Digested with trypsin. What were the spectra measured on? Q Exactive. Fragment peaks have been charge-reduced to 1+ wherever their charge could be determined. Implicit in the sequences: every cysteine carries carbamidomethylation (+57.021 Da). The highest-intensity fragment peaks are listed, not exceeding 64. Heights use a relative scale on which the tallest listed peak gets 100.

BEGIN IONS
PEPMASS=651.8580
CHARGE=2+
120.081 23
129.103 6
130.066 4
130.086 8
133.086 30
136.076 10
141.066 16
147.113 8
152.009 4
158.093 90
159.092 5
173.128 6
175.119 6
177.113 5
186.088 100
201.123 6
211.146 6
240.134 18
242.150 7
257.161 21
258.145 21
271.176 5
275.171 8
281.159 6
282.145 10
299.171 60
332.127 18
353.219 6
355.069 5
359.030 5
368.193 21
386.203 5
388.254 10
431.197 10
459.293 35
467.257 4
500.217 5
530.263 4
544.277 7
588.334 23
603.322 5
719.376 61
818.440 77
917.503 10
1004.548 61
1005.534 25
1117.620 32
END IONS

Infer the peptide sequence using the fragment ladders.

For the precursor at m/z 651.8580 in charge state 2+, the neutral mass is 1301.701 Da.

Reading the y ions from the C-terminus, with water plus a proton (19.018) as the start:
y1 147.113: +128.095 = K
y2 275.171: +128.058 = Q
y3 388.254: +113.083 = L/I
y4 459.293: +71.039 = A
y5 588.334: +129.041 = E
y6 719.376: +131.042 = M
y7 818.440: +99.064 = V
y8 917.503: +99.063 = V
y9 1004.548: +87.045 = S
y10 1117.620: +113.072 = L/I
Gap between the last y ion and the whole peptide (MH+): 185.09 = a gap (could be A + N, or G + Q, in either order)

b ladder from the N-terminus, baseline proton = 1.007:
b2 186.088: +185.081 = a gap (could be A + N, or G + Q, in either order)
b3 299.171: +113.083 = L/I
b4 386.203: +87.032 = S

So far the sequence reads (185.081 Da)LSVVMEALQK, with masses in place of the unread parts. L = Leu or Ile.

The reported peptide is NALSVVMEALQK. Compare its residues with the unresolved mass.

Gap 185.081 -> NA (185.080)
Whole peptide: calculated 1301.701 Da, measured 1301.701.

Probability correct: 99%
Ion assignments: 186.088 [b(2)], 158.093 [a(2)], 818.440 [y(7)], 1004.548 [y(9)], 719.376 [y(6)], 299.171 [b(3)], 459.293 [y(4)], 1117.620 [y(10)], 588.334 [y(5)], 368.193 [b(4)-H2O], 258.145 [y(2)-NH3], 257.161 [y(2)-H2O], 332.127 [int(MEA)], 388.254 [y(3)], 282.145 [b(3)-NH3], 431.197 [int(VMEA)], 917.503 [y(8)], 275.171 [y(2)], 130.086 [y(1)-NH3], 147.113 [y(1)], 242.150 [int(LQ)], 173.128 [int(LS-CO)], 129.103 [y(1)-H2O], 281.159 [b(3)-H2O], 201.123 [int(LS)], 386.203 [b(4)], 271.176 [a(3)], 467.257 [b(5)-H2O]